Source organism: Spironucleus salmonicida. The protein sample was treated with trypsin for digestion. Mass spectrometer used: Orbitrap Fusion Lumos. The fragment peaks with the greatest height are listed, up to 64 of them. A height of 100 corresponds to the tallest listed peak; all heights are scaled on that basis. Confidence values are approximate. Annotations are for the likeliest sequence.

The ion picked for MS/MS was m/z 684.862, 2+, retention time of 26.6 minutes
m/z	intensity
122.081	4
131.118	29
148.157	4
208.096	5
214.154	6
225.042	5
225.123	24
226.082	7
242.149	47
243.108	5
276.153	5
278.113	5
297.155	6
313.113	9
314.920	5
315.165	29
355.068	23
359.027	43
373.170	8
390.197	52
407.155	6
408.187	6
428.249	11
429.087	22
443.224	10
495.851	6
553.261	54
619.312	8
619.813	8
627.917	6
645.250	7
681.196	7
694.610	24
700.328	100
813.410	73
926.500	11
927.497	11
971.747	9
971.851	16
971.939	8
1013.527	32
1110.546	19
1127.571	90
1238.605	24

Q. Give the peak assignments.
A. 214.15 is a2+, 225.12 is b2-NH3+, 242.15 is b2+, 243.11 is int. QN, 276.15 is y2+, 278.11 is int. YN, 297.16 is int. NSL-H2O, 315.17 is int. NSL, 373.17 is y3-NH3+, 390.20 is y3+, 407.16 is int. YNE, 428.25 is int. NSLI, 443.22 is b4+, 553.26 is y4+, 619.31 is y10-H2O++, 619.81 is y10-H2O++ isotope, 700.33 is y5+, 813.41 is y6+, 926.50 is y7+, 927.50 is y7+ isotope, 1013.53 is y8+, 1110.55 is y9-NH3+, 1127.57 is y9+, 1238.61 is y10-NH3+

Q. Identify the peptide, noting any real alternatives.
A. IQNSLIFYNEK
Confidence in the match: 0.99

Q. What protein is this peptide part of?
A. Uncharacterized protein (SS50377_19135, V6LB14), residues 231 to 241.